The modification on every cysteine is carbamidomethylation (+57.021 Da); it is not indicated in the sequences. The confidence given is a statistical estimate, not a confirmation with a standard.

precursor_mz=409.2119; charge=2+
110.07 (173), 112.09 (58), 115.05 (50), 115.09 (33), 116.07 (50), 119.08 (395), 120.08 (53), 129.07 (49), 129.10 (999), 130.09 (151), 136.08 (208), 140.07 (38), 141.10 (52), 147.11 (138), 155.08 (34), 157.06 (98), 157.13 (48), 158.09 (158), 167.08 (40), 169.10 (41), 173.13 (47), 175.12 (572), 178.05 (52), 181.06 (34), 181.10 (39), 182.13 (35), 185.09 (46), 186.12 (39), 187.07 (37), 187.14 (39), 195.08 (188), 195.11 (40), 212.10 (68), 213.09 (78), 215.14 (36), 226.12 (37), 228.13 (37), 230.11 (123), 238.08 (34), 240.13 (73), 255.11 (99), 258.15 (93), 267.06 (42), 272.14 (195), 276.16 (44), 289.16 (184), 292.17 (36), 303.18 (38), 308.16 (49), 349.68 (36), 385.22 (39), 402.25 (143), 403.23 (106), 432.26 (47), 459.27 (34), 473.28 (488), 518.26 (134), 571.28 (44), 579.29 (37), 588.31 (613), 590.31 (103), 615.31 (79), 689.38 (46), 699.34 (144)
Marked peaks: 175.12 = y1 +R; 289.16 = y2 +N; 402.25 = y3 +I; 473.28 = y4 +A; 588.31 = y5 +D; 230.11 = b2 +TQ; 158.09 = y1-17; 272.14 = y2-17; 385.22 = y3-17; 571.28 = y5-17; 699.34 = y6-17; 349.68 = y6-18(2+); 212.10 = b2-18; 213.09 = b2-17; 112.09 = R-17 immonium
Rank 1: TQDAINR
Confidence: almost certain, 99%
Modifications: none; Elemental formula: C32H56N12O13; Mass error: +0.3 ppm; Cleavages seen: 5 of 6; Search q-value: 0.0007; Protein's organism: Mus musculus

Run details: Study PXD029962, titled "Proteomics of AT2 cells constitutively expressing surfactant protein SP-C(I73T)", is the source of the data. Biological source: Mus musculus. Sample conditions: strain: C57BL/6J; material: isolated lung alveolar type 2 cells; genotype: Sftpc I73T knock-in with Emc3 deletion in AT2 cells (I73T/CreERT;Emc3 flox/flox). Proteolytic enzyme: trypsin. Instrument: Q Exactive HF; fragmentation: HCD.